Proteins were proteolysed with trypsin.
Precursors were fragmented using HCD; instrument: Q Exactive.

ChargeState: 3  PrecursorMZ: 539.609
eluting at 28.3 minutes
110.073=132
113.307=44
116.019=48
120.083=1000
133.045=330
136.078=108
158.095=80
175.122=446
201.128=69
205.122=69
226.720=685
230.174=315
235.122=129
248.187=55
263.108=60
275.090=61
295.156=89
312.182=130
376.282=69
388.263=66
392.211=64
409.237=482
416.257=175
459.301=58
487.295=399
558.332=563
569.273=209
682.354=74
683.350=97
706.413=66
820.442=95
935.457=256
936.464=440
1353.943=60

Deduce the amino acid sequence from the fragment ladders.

Precursor at m/z 539.609 and 3+, hence neutral mass 1615.805 Da.

y ions in order from the C-terminus, measured from water plus a proton (19.018):
y1 175.122: +156.104 = R
y2 312.182: +137.060 = H
y3 409.237: +97.055 = P
y4 569.273: +160.036 = C(+57.02)
y5 682.354: +113.081 = L/I
From the final y ion to the full peptide (MH+): 934.46 = an open gap

b series | from N-terminus | start H+ (1.007):
b1 416.257: +415.250 = W with the terminal +229.16
b2 487.295: +71.038 = A
b3 558.332: +71.037 = A
b5 820.442: +262.110 = a gap that may be D + F (this step gives no order)
b6 935.457: +115.015 = D

Reading, N- to C-terminus: [TMT6plex]-WAA[gap 262.110]DLC[Carbamidomethyl]PHR (unresolved stretches are given as masses). L stands for leucine or isoleucine, which have the same mass.

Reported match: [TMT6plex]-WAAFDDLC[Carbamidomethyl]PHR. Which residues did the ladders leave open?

- FD: calculated 262.095, observed 262.110
Total: 1615.777 Da calculated, 1615.805 Da from the precursor.

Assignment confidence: secure, 99%
Assignments: {"110.073": "Imm-H", "120.083": "Imm-F", "133.045": "Imm-C(cam)", "158.095": "y1-NH3", "175.122": "y1", "205.122": "y3++", "230.174": "whole tag", "235.122": "internal PH", "263.108": "internal FD", "295.156": "y2-NH3", "312.182": "y2", "388.263": "a1", "392.211": "y3-NH3", "409.237": "y3", "416.257": "b1", "459.301": "a2", "487.295": "b2", "558.332": "b3", "569.273": "y4", "682.354": "y5", "820.442": "b5", "935.457": "b6"}